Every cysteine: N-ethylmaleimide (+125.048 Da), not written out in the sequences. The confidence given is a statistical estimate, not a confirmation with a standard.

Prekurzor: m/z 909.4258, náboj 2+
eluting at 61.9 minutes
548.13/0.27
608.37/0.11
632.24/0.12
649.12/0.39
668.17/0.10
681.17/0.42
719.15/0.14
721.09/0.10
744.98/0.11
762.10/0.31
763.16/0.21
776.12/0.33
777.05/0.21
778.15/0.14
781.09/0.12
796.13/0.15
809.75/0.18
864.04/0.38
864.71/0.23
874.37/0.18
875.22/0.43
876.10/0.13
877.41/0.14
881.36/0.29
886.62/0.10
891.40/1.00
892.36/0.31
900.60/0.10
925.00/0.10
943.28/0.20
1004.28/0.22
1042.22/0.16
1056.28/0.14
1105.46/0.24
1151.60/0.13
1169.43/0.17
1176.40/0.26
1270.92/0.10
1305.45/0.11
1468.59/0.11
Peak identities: 548.13 is y5, 649.12 is y6, 762.10 is y7, 875.22 is y8, 1004.28 is y9, 1105.46 is y10, 1176.40 is y11, 1305.45 is y12, 1468.59 is y13, 943.28 is b8, 1056.28 is b9, 1169.43 is b10, 796.13 is b7-H2O, 876.10 is y8 13C
Candidate: YGEYEATELLTGNTEK
Match probability: 99%
Mods: none | Molecular formula: C79H120N18O31 | Error: +0.2 ppm | Share of listed intensity explained: 36% | Bond coverage: 9 of 15 | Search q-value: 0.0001 | Precursor neutral mass: 1816.837 Da

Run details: The sample was digested using trypsin. Spectra were recorded on Orbitrap Fusion Lumos using CID fragmentation. Fragment m/z values are accurate only to about 0.5.